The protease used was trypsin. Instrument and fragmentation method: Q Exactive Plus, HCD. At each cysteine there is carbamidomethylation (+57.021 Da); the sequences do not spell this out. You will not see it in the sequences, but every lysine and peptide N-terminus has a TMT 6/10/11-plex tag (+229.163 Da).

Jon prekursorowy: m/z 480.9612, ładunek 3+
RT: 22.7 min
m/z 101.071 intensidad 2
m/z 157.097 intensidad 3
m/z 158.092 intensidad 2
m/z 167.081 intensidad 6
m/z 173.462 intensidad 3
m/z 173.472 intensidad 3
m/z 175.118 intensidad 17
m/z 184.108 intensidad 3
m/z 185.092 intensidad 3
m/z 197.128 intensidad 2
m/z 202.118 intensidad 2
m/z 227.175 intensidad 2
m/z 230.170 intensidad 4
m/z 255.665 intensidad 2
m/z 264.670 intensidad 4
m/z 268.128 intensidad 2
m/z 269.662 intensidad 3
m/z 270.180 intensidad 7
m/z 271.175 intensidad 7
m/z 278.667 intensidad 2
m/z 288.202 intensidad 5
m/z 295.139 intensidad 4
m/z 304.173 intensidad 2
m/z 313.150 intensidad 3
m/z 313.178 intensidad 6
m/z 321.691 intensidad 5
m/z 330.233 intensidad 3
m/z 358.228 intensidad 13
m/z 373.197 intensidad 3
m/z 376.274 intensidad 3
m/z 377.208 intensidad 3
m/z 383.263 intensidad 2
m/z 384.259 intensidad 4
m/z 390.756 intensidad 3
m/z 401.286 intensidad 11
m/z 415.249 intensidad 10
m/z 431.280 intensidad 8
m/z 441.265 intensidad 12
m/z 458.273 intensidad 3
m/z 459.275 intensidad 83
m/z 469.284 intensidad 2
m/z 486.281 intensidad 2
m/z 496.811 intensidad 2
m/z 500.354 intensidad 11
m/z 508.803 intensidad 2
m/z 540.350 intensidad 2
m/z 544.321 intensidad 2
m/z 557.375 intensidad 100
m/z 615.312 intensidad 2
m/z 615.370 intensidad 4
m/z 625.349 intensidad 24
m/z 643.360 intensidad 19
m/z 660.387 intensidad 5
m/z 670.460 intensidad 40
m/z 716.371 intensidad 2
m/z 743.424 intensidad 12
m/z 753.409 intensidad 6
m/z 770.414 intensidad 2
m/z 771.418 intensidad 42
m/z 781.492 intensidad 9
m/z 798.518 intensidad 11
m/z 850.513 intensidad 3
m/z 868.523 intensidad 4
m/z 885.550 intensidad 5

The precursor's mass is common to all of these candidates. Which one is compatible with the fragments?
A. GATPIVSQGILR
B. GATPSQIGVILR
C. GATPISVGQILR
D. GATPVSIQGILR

B, sequence GATPSQIGVILR. b and y ions matched: 6 for A, 12 for B, 6 for C and 6 for D.

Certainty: 99%
Fragment annotation:
mz,ion
101.071,imm Q
157.097,int(GV)
158.092,y1-NH3
167.081,int(PS-H2O)
175.118,y1
185.092,int(PS)
227.175,int(IL)
230.170,cleaved tag
270.180,int(IGV)
271.175,y2-NH3
288.202,y2
295.139,int(PSQ-H2O)
313.150,int(PSQ)
330.233,a2
358.228,b2
383.263,int(IGVI)
384.259,y3-NH3
401.286,y3
431.280,a3
441.265,b3-H2O
459.275,b3
500.354,y4
540.350,y5-NH3
557.375,y5
625.349,b5-H2O
643.360,b5
670.460,y6
743.424,a6
753.409,b6-H2O
771.418,b6
781.492,y7-NH3
798.518,y7
868.523,y8-NH3
885.550,y8